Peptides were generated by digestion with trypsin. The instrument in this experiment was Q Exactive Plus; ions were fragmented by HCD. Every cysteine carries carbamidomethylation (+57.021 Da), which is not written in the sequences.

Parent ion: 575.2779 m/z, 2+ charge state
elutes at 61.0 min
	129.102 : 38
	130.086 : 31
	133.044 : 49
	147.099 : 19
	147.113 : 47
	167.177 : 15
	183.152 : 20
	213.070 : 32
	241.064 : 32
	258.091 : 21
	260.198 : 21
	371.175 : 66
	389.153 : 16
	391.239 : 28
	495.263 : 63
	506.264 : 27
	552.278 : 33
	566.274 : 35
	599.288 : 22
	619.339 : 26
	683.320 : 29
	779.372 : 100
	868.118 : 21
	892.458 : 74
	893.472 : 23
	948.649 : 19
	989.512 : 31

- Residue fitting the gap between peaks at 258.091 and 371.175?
  For a gap of 113.084, the match is leucine or isoleucine (L/I), with residue mass 113.084.

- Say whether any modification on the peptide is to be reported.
  None to report.

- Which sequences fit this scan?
  CPICLDMLK, probability 0.99

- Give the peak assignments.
  m/z 129.10: y1-H2O+
m/z 130.09: y1-NH3+
m/z 133.04: a1+
m/z 147.11: y1+
m/z 258.09: b2+
m/z 260.20: y2+
m/z 371.18: b3+
m/z 391.24: y3+
m/z 495.26: y8++
m/z 506.26: y4+
m/z 566.27: p-H2O++
m/z 599.29: int PICLD
m/z 619.34: y5+
m/z 779.37: y6+
m/z 892.46: y7+
m/z 989.51: y8+

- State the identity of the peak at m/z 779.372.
  The ion observed at m/z 779.372 is y6+. It represents the last 6 residues (CLDMLK), charge 1+.

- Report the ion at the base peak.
  It is y6+ at m/z 779.372: the last 6 residues (CLDMLK), charge 1+.

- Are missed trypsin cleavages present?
  None.

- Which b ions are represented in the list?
  b2 and b3.